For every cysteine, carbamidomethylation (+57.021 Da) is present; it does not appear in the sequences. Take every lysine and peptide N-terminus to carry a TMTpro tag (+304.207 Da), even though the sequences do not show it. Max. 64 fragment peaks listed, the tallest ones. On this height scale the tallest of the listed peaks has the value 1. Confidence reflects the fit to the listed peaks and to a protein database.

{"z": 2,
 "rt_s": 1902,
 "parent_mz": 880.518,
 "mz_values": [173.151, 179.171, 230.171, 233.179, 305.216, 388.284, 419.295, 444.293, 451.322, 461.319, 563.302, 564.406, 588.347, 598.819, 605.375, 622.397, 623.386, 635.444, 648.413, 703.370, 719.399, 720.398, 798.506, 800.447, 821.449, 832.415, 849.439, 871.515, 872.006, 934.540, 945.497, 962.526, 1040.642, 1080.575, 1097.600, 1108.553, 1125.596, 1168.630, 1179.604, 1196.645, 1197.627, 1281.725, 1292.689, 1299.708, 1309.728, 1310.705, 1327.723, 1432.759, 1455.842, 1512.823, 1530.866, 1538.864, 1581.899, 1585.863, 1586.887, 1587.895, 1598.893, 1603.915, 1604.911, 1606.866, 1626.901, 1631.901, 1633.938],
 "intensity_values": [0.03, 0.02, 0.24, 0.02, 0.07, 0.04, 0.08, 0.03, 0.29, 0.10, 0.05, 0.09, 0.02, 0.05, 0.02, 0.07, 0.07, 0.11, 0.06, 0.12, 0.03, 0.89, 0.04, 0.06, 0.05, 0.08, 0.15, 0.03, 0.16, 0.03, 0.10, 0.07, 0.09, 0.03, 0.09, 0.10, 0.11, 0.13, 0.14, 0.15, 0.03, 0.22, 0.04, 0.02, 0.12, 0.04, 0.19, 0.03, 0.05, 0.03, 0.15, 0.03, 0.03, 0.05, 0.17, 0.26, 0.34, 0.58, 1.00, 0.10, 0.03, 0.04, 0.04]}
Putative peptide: RGSDELYAIK
Probability correct: 99%
Modified residues: only the fixed ones
Molecular formula: C66[13C]14H132N16[15N]4O23
Explained intensity: 48%
Bonds covered: 8 of 9
Protein match: Protein kinase C gamma type (Prkcg, P63318)
Precursor neutral mass: 1759.021 Da
Annotated peaks: y1 = 451.322, y2 = 564.406, y3 = 635.444, y4 = 798.506, y6 = 1040.642, y9 = 1299.708, b1 = 461.319, b3 = 605.375, b4 = 720.398, b5 = 849.439, b6 = 962.526, b7 = 1125.596, b7(2+) = 563.302, b8 = 1196.645, b8(2+) = 598.819, b9 = 1309.728, y9-H2O = 1281.725, b3-NH3 = 588.347, b4-NH3 = 703.370, b5-NH3 = 832.415, b6-NH3 = 945.497, b7-NH3 = 1108.553, b8-NH3 = 1179.604, b9-NH3 = 1292.689, a5 = 821.449, a7 = 1097.600, a8 = 1168.630, precursor-H2O(2+) = 871.515, precursor-NH3(2+) = 872.006, tag ion = 305.216

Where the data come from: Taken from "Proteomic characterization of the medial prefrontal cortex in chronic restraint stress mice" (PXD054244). The biological material was derived from Mus musculus. The sample: material: medial prefrontal cortex. Cleaved with trypsin. What were the spectra measured on? Orbitrap Fusion Lumos.